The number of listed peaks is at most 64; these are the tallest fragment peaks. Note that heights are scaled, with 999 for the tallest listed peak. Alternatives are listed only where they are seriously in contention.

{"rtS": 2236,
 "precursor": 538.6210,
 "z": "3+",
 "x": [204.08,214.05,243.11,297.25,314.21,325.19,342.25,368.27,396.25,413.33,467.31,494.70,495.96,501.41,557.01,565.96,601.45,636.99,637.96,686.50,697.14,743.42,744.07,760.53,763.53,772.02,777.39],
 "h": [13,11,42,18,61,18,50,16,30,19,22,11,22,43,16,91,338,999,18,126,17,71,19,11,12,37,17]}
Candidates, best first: no confident match
Measured neutral mass: 1612.841 Da

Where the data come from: The proteins were cleaved with trypsin. Fragment tolerance: 0.5 m/z.